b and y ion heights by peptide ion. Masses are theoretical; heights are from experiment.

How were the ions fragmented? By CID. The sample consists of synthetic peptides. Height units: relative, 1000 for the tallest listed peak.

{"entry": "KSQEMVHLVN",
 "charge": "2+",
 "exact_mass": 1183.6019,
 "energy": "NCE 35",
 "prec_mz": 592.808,
 "masses": [216.134, 232.129, 344.193, 345.213, 356.694, 420.705, 473.235, 477.247, 482.272, 526.781, 528.761, 581.341, 604.276, 703.344, 712.381, 840.403, 841.424, 953.487, 969.482, 1052.556, 1056.514],
 "heights": [20, 50, 10, 40, 10, 580, 40, 1000, 160, 850, 60, 80, 30, 230, 50, 210, 120, 190, 20, 40, 160],
 "assignment": ["b2", "y2", "b3", "y3", "y6^2+", "b7^2+", "b4", "b8^2+", "y4", "b9^2+", "y9^2+", "y5", "b5", "b6", "y6", "b7", "y7", "b8", "y8", "b9", "y9"]}

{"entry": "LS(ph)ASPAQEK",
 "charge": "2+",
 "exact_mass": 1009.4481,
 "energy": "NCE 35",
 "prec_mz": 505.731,
 "masses": [276.155, 281.090, 286.656, 330.172, 352.127, 365.690, 404.214, 439.159, 449.189, 475.251, 572.304, 607.249, 659.336, 730.373, 735.307, 864.350, 897.371],
 "heights": [70, 120, 40, 10, 50, 20, 50, 160, 1000, 40, 670, 10, 270, 330, 40, 20, 100],
 "assignment": ["y2", "b2", "y5^2+", "y6^2+", "b3", "y7^2+", "y3", "b4", "y8^2+", "y4", "y5", "b6", "y6", "y7", "b7", "b8", "y8"]}

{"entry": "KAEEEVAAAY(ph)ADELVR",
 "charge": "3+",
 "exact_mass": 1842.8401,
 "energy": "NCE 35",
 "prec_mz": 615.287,
 "masses": [175.119, 274.187, 329.182, 343.671, 379.190, 387.271, 414.709, 450.227, 458.225, 473.208, 508.726, 516.314, 544.245, 571.742, 579.763, 587.267, 607.260, 629.297, 631.341, 664.774, 686.336, 693.819, 702.378, 729.295, 757.373, 758.340, 785.837, 822.861, 828.410, 835.371, 858.380, 899.447, 945.408, 1016.445, 1142.477],
 "heights": [40, 90, 10, 20, 20, 100, 50, 70, 20, 40, 300, 70, 150, 380, 130, 170, 100, 20, 150, 80, 70, 20, 140, 170, 130, 50, 370, 30, 180, 1000, 30, 70, 110, 40, 10],
 "assignment": ["y1", "y2", "b3", "b6^2+", "b7^2+", "y3", "b8^2+", "b9^2+", "b4", "y7^2+", "y8^2+", "y4", "y9^2+", "b10^2+", "y10^2+", "b5", "b11^2+", "y11^2+", "y5", "b12^2+", "b6", "y12^2+", "y6", "b13^2+", "b7", "y13^2+", "b14^2+", "y14^2+", "b8", "b15^2+", "y15^2+", "b9", "y7", "y8", "b10"]}